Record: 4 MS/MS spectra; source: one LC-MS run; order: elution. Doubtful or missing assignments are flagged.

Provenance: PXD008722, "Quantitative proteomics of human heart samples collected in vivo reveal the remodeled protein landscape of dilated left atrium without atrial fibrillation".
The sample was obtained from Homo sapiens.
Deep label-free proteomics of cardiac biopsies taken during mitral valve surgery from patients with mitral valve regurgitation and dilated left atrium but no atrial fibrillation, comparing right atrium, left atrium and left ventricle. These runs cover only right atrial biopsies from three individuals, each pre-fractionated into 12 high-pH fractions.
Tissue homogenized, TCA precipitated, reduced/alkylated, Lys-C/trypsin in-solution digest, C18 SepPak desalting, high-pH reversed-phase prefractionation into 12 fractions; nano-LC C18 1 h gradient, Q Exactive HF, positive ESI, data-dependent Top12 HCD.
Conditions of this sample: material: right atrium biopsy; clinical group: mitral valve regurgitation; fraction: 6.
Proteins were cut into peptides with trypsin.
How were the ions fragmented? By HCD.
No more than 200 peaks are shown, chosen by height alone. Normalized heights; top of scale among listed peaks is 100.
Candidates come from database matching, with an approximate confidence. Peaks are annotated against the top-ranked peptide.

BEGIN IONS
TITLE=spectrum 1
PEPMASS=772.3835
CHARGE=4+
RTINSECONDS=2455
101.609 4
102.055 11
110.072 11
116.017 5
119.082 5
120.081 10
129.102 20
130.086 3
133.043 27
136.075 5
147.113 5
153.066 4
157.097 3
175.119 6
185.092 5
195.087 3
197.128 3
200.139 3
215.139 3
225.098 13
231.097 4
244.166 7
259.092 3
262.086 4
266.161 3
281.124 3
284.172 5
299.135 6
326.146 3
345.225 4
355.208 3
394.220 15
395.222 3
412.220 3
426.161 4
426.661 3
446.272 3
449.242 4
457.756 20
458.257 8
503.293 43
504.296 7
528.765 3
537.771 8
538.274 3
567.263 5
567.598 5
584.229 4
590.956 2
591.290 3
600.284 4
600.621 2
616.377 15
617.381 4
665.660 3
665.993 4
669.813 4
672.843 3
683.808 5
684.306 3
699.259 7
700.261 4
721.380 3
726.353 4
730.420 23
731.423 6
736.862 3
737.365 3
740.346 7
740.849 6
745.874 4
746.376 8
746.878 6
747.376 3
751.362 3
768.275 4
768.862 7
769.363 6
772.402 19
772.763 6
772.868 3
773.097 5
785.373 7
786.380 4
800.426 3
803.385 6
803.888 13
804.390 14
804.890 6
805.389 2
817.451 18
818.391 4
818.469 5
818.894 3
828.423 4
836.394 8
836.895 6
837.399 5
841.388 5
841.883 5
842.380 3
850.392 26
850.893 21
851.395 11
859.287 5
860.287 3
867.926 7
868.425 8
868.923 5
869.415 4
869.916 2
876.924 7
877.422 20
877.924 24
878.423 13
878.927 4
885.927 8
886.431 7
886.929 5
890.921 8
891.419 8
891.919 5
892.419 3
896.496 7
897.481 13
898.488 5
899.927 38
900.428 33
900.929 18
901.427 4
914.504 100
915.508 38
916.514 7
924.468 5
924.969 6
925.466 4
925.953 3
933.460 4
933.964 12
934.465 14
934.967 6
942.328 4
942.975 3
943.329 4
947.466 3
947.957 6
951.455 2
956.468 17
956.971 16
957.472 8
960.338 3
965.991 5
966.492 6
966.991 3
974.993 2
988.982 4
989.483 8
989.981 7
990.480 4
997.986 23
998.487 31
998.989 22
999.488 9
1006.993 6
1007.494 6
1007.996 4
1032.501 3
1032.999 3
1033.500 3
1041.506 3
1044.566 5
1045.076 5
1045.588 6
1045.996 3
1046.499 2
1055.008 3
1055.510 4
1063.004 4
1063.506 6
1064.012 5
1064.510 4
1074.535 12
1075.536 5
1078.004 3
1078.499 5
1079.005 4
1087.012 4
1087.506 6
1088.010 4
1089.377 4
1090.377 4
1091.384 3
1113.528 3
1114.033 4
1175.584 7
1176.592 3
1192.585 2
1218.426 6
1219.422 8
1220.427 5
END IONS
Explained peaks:
Imm-H	110.072
b3-18^2+	120.081
Imm-C(cam)	133.043
Imm-Y	136.075
internal-PS-28	157.097
y1	175.119
internal-PS	185.092
internal-GH	195.087
internal-LT-18	197.128
b2	200.139
internal-LT	215.139
internal-TC(cam)	262.086
internal-PSN-18	281.124
internal-PSN	299.135
y3	345.225
b4	394.220
b4 iso1	395.222
internal-PSNL	412.220
y4	446.272
y9-17^2+	449.242
y9^2+	457.756
y9^2+ iso1	458.257
y5	503.293
y5 iso1	504.296
y10-18^2+	528.765
y10^2+	537.771
y10^2+ iso1	538.274
b14^3+	567.263
b14^3+ iso1	567.598
b15^3+	600.284
b15^3+ iso1	600.621
y6	616.377
y6 iso1	617.381
b11^2+	683.808
b11^2+ iso1	684.306
b7-64	721.380
y7	730.420
y7 iso1	731.423
b12^2+	740.346
b12^2+ iso1	740.849
b13^2+	768.862
b13^2+ iso1	769.363
b7	785.373
b7 iso1	786.380
y8-17	800.426
y8	817.451
b14-18^2+	841.388
b14-18^2+ iso1	841.883
b14-18^2+ iso2	842.380
b14^2+	850.392
b14^2+ iso1	850.893
b14^2+ iso2	851.395
b15-18^2+	890.921
b15-18^2+ iso1	891.419
b15-18^2+ iso2	891.919
b15-18^2+ iso3	892.419
y9-18	896.496
y9-17	897.481
y9-17 iso1	898.488
b15^2+	899.927
b15^2+ iso1	900.428
b15^2+ iso2	900.929
b15^2+ iso3	901.427
y9	914.504
y9 iso1	915.508
y9 iso2	916.514
b16-18^2+	947.466
b16-17^2+	947.957
b16^2+	956.468
b16^2+ iso1	956.971
b16^2+ iso2	957.472
b17-18^2+	997.986
b17-17^2+	998.487
b17-17^2+ iso1	998.989
b17-17^2+ iso2	999.488
b17^2+	1006.993
b17^2+ iso1	1007.494
b17^2+ iso2	1007.996
y10	1074.535
y10 iso1	1075.536
b18-18^2+	1078.004
b18-17^2+	1078.499
b18-17^2+ iso1	1079.005
b18^2+	1087.012
b18^2+ iso1	1087.506
b18^2+ iso2	1088.010
y11	1175.584
y11 iso1	1176.592
Likeliest peptide: KAGHPFM(ox)W(ox)NQHLGYVLTC(cam)PSNLGTGLR (prob. 65%)

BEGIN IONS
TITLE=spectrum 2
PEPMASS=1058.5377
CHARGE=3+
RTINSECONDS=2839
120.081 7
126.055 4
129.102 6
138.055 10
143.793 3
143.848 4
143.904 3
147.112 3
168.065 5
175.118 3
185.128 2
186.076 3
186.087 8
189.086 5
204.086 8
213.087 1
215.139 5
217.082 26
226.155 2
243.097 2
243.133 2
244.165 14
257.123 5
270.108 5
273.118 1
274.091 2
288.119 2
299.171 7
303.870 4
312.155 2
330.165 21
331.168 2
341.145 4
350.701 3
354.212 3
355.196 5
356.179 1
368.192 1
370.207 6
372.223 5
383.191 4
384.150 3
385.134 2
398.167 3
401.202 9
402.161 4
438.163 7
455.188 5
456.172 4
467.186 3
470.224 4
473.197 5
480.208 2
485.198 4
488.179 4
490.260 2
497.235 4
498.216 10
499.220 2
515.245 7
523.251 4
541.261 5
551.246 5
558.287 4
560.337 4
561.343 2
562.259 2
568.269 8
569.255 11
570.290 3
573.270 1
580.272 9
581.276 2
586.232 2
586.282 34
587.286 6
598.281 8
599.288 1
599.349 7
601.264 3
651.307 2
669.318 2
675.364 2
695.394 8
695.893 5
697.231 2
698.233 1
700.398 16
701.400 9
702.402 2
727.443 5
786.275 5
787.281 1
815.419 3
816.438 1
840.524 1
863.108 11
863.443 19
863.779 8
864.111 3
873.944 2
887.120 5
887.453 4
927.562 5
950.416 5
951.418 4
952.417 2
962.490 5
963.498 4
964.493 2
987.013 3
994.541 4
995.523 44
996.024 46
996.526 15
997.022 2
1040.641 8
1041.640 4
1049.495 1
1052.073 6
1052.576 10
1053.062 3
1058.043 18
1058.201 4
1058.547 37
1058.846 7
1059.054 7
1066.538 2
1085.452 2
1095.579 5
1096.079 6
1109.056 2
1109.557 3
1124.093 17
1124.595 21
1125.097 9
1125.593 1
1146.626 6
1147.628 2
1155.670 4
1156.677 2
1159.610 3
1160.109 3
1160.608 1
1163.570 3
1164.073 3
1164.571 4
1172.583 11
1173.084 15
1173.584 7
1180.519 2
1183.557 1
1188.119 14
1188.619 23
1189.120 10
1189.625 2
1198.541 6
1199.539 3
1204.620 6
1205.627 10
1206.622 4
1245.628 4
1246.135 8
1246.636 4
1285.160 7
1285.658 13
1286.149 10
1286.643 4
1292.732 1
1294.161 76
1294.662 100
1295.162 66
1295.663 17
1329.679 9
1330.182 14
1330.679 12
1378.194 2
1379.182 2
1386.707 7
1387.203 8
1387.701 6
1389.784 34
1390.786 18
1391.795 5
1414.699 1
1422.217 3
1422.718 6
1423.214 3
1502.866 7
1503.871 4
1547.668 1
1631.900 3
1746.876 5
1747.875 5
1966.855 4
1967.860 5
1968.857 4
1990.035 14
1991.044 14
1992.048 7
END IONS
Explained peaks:
y1-18	129.102
y1	147.112
internal-IA	185.128
internal-AN	186.087
a2	189.086
internal-PD	213.087
internal-EI-28	215.139
b2	217.082
y2-18	226.155
internal-EI	243.133
y2	244.165
internal-ANA	257.123
internal-PDG	270.108
internal-GAGS	273.118
internal-IAN	299.171
b3-18	312.155
b3	330.165
b3 iso1	331.168
internal-APDG	341.145
y3-18	354.212
y3-17	355.196
internal-IANA	370.207
y3	372.223
b4-18	383.191
internal-NAPD	398.167
b4	401.202
internal-PDGAGS	485.198
internal-PC(cam)TE	488.179
b5-18	497.235
b5-17	498.216
b5-17 iso1	499.220
b5	515.245
a6	558.287
b6-18	568.269
b6-17	569.255
b6	586.282
b6 iso1	587.286
y5	599.349
internal-PC(cam)TEL	601.264
y12^2+	695.394
y12^2+ iso1	695.893
y6	727.443
y7	840.524
y8	927.562
y17-17^2+	987.013
y17^2+	995.523
y17^2+ iso1	996.024
y17^2+ iso2	996.526
y17^2+ iso3	997.022
y9	1040.641
y9 iso1	1041.640
y18^2+	1052.073
y18^2+ iso1	1052.576
parent^3+	1058.201
y19^2+	1095.579
y19^2+ iso1	1096.079
y20^2+	1124.093
y20^2+ iso1	1124.595
y20^2+ iso2	1125.097
y20^2+ iso3	1125.593
y10	1155.670
y10 iso1	1156.677
y21^2+	1159.610
y21^2+ iso1	1160.109
y21^2+ iso2	1160.608
b13	1183.557
y22^2+	1188.119
y22^2+ iso1	1188.619
y22^2+ iso2	1189.120
y22^2+ iso3	1189.625
y23^2+	1245.628
y23^2+ iso1	1246.135
y23^2+ iso2	1246.636
y24-18^2+	1285.160
y24-17^2+	1285.658
y24-17^2+ iso1	1286.149
y24-17^2+ iso2	1286.643
y11	1292.732
y24^2+	1294.161
y24^2+ iso1	1294.662
y24^2+ iso2	1295.162
y24^2+ iso3	1295.663
y25^2+	1329.679
y25^2+ iso1	1330.182
y25^2+ iso2	1330.679
y26-17^2+	1378.194
y26^2+	1386.707
y26^2+ iso1	1387.203
y26^2+ iso2	1387.701
y12	1389.784
y12 iso1	1390.786
y12 iso2	1391.795
y27^2+	1422.217
y27^2+ iso1	1422.718
y27^2+ iso2	1423.214
y13	1502.866
y13 iso1	1503.871
y14	1631.900
y17	1990.035
y17 iso1	1991.044
y17 iso2	1992.048
Likeliest peptide: SEIANAPDGAGSLPC(cam)TELPHDLSLKNIQPK at M+1 (prob. 99%)

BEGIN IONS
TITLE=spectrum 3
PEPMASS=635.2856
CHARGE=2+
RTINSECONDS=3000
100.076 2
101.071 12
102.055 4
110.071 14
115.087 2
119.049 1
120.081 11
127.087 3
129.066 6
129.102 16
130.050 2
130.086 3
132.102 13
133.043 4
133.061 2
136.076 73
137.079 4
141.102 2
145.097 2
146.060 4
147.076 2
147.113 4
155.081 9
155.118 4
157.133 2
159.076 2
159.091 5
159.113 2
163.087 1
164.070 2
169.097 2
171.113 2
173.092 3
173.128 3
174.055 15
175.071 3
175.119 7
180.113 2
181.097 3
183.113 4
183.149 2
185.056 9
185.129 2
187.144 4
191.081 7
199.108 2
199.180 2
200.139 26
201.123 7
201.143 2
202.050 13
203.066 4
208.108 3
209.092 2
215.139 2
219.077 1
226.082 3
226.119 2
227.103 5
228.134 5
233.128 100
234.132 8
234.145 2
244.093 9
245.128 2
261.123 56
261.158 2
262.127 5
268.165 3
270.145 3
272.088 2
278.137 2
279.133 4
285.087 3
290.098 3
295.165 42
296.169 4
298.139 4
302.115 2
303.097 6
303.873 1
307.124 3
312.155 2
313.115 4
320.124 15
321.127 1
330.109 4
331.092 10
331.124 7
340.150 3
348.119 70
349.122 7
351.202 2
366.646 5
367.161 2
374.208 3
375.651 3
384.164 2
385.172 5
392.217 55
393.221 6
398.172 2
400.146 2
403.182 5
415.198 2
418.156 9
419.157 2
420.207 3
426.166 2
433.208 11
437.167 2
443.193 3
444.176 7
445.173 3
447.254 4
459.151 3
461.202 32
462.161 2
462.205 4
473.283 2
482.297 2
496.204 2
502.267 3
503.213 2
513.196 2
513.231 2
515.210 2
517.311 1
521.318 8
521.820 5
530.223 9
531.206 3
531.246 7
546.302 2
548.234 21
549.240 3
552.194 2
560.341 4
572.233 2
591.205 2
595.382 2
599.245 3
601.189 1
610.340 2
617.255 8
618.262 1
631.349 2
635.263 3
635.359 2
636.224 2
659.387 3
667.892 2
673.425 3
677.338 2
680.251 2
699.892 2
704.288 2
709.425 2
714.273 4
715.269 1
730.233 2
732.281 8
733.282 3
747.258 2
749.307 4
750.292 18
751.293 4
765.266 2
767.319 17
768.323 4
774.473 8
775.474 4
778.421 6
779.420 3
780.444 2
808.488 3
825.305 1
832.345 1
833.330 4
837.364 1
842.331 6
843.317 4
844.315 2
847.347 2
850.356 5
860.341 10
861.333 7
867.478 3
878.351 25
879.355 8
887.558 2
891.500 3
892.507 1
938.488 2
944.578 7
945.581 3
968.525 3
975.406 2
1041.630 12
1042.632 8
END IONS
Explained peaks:
Imm-Q	101.071
Imm-E	102.055
y1	132.102
Imm-Y	136.076
Imm-Y iso1	137.079
internal-SS-28	147.076
Imm-W	159.091
internal-LS-28	173.128
internal-SS	175.071
internal-LS-18	183.113
internal-SD-18	185.056
a1	191.081
internal-LS	201.123
internal-SD	203.066
internal-QP	226.119
internal-PY-28	233.128
internal-PY-28 iso1	234.132
internal-DQ	244.093
internal-PY	261.123
internal-PY iso1	262.127
internal-SSD-18	272.088
internal-SSD	290.098
y2	295.165
y2 iso1	296.169
internal-SDQ-18	313.115
a2	320.124
a2 iso1	321.127
b2-18	330.109
internal-SDQ	331.124
b2	348.119
b2 iso1	349.122
y3-18	374.208
y3	392.217
y3 iso1	393.221
internal-LSSD	403.182
internal-SSDQ	418.156
internal-SSDQ iso1	419.157
a3	433.208
b3-18	443.193
b3	461.202
b3 iso1	462.205
y4-18	502.267
b4-18	530.223
b4	548.234
b4 iso1	549.240
b5-18	617.255
b5-18 iso1	618.262
b6-18	732.281
b6-18 iso1	733.282
b6	750.292
b6 iso1	751.293
a7	850.356
b7-18	860.341
b7-17	861.333
b7	878.351
b7 iso1	879.355
b8	975.406
Likeliest peptide: W(diox)ELSSDQPYL (prob. 90%)

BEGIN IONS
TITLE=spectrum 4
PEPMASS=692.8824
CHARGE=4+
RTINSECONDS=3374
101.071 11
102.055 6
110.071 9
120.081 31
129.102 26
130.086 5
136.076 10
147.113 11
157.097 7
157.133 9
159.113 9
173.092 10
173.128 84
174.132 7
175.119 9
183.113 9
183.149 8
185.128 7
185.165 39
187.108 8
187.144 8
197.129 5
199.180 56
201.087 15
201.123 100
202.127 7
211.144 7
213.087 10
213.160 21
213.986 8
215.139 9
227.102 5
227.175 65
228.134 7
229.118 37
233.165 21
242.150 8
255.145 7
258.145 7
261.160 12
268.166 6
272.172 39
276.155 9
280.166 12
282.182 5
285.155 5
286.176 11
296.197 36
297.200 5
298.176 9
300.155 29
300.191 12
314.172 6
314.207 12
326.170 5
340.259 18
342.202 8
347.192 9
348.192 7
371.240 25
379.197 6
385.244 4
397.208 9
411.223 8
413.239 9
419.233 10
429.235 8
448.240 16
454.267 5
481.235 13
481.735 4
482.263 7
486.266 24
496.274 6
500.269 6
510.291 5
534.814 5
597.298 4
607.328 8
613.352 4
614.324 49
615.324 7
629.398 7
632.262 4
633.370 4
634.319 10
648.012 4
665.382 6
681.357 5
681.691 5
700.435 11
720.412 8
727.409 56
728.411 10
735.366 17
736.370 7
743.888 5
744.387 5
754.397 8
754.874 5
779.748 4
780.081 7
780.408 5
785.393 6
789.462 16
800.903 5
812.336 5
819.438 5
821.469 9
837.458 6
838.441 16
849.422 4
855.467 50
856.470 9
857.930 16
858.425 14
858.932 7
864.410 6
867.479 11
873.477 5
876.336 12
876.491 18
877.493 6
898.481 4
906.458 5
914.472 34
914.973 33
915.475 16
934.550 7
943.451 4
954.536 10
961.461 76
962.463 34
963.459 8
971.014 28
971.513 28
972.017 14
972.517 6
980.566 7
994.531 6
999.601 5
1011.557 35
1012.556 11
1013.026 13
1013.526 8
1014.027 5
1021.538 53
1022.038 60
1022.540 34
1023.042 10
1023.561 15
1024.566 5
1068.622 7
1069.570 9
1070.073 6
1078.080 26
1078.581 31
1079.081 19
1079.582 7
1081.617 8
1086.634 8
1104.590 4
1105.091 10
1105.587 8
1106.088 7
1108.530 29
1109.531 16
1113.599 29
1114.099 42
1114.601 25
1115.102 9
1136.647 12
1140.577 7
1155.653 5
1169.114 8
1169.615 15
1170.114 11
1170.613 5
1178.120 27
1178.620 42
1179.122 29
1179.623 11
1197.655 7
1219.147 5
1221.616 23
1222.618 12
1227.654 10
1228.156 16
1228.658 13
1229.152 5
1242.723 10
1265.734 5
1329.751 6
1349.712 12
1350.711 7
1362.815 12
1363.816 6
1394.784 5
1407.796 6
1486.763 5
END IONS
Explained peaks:
Imm-E	102.055
Imm-H	110.071
Imm-F	120.081
y1-18	129.102
y1-17	130.086
y1	147.113
internal-AL-28	157.133
internal-TA	173.092
a2	173.128
a2 iso1	174.132
b2-18	183.113
internal-AL	185.128
internal-IV-28	185.165
internal-LT-28	187.144
internal-LT-18	197.129
internal-LL-28	199.180
internal-EA	201.087
b2	201.123
b2 iso1	202.127
internal-IV	213.160
internal-LT	215.139
internal-PE	227.102
internal-LL	227.175
internal-LN	228.134
internal-VE	229.118
internal-LF-28	233.165
y2-18	258.145
internal-LF	261.160
internal-ALT-18	268.166
y2	276.155
internal-SIV-18	282.182
internal-ALT	286.176
b3-18	296.197
b3-18 iso1	297.200
internal-VEA	300.155
internal-SIV	300.191
internal-EAL	314.172
b3	314.207
internal-IVE	342.202
y3	347.192
internal-IVEA	413.239
internal-SIVE	429.235
y4	448.240
y8^2+	481.235
y8^2+ iso1	481.735
b6	613.352
y5	634.319
y17^3+	681.357
y17^3+ iso1	681.691
y6	735.366
y6 iso1	736.370
y12^2+	743.888
y12^2+ iso1	744.387
y13^2+	800.903
y14-17^2+	849.422
y14^2+	857.930
y14^2+ iso1	858.425
y14^2+ iso2	858.932
y7	864.410
y15^2+	914.472
y15^2+ iso1	914.973
y15^2+ iso2	915.475
y8-18	943.451
y8	961.461
y8 iso1	962.463
y8 iso2	963.459
y16^2+	971.014
y16^2+ iso1	971.513
y16^2+ iso2	972.017
y16^2+ iso3	972.517
y17-17^2+	1013.026
y17-17^2+ iso1	1013.526
y17-17^2+ iso2	1014.027
y17^2+	1021.538
y17^2+ iso1	1022.038
y17^2+ iso2	1022.540
y17^2+ iso3	1023.042
y18-17^2+	1069.570
y18-17^2+ iso1	1070.073
y18^2+	1078.080
y18^2+ iso1	1078.581
y18^2+ iso2	1079.081
y18^2+ iso3	1079.582
y19-18^2+	1104.590
y19-17^2+	1105.091
y19-17^2+ iso1	1105.587
y19-17^2+ iso2	1106.088
y9	1108.530
y9 iso1	1109.531
y19^2+	1113.599
y19^2+ iso1	1114.099
y19^2+ iso2	1114.601
y19^2+ iso3	1115.102
y20-18^2+	1169.114
y20-17^2+	1169.615
y20-17^2+ iso1	1170.114
y20-17^2+ iso2	1170.613
y20^2+	1178.120
y20^2+ iso1	1178.620
y20^2+ iso2	1179.122
y20^2+ iso3	1179.623
y21-17^2+	1219.147
y10	1221.616
y10 iso1	1222.618
y21^2+	1227.654
y21^2+ iso1	1228.156
y21^2+ iso2	1228.658
y21^2+ iso3	1229.152
y11	1349.712
y11 iso1	1350.711
y12	1486.763
Likeliest peptide: ISIVEALTLLNNHKLFPETWTAEK at M+1 (prob. 99%)